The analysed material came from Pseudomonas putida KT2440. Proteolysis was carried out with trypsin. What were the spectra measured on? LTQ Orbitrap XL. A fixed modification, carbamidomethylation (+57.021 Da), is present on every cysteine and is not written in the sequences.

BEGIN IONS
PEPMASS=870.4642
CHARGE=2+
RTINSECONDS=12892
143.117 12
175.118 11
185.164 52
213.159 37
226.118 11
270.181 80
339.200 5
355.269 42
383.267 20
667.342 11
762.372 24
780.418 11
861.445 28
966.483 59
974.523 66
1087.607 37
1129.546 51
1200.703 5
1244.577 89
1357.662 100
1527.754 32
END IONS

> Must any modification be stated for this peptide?
No.

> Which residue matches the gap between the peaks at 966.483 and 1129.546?
The interval measures 163.063 and matches tyrosine (Y), residue mass 163.063.

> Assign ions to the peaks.
175.118 = y1, 667.342 = y5, 780.418 = y6, 966.483 = y8, 1129.546 = y9, 1244.577 = y10, 1357.662 = y11, 1527.754 = y13, 213.159 = b2, 270.181 = b3, 383.267 = b4, 185.164 = a2, 355.269 = a4, 861.445 = precursor-H2O 2+

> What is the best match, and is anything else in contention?
LVGILDYGELYETVR - 99%

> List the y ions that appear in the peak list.
y1, y5, y6, y8, y9, y10, y11 and y13.

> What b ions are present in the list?
b2, b3 and b4.